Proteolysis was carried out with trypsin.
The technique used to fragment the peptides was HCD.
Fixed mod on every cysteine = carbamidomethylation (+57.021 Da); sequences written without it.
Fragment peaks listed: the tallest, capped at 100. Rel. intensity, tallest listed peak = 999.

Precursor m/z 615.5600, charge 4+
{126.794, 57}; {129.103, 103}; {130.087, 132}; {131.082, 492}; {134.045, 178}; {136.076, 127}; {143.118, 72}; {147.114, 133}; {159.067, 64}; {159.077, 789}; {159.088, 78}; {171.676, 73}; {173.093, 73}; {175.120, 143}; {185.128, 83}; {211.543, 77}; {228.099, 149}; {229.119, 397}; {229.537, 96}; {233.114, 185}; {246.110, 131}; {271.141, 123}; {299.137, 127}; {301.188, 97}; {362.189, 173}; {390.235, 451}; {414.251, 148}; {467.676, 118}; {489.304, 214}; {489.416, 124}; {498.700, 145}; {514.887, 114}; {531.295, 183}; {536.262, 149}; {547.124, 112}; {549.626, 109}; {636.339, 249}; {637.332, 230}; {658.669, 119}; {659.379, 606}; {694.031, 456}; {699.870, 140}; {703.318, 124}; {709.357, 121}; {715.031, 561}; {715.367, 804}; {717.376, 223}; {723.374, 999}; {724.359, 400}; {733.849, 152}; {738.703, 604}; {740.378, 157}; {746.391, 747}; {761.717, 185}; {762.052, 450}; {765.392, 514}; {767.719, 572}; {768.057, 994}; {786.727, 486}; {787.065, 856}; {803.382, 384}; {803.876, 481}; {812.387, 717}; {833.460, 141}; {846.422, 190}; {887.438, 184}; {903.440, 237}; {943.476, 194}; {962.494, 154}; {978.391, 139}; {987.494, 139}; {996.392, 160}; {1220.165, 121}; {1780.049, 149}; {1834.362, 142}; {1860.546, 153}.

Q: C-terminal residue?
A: Lysine, K.

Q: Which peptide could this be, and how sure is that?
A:
1. TGSAGLSGHHRAPSYSGLSM(ox)VSGVK 99%

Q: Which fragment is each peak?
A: 147.114: y1, 390.235: y4, 489.304: y5, 636.339: y6, 723.374: y7, 362.189: y7(2+), 943.476: y18(2+), 715.031: y21(3+), 738.703: y22(3+), 767.719: y23(3+), 786.727: y24(3+), 159.077: b2, 246.110: b3, 812.387: b17(2+), 129.103: y1-H2O, 130.087: y1-NH3, 962.494: y10-H2O, 228.099: b3-H2O, 299.137: b4-H2O, 803.382: b17-H2O(2+), 803.876: b17-NH3(2+), 903.440: b19-H2O(2+), 131.082: a2, 136.076: imm Y, 715.367: y21(3+) iso1, 768.057: y23(3+) iso1, 787.065: y24(3+) iso1

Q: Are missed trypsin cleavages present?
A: 1 missed, following R11.

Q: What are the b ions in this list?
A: b2, b3 and b17.

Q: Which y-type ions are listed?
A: y1, y4, y5, y6, y7, y18, y21, y22, y23 and y24.

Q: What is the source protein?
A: Spastin (SPAST, Q9UBP0), residues 255 to 279.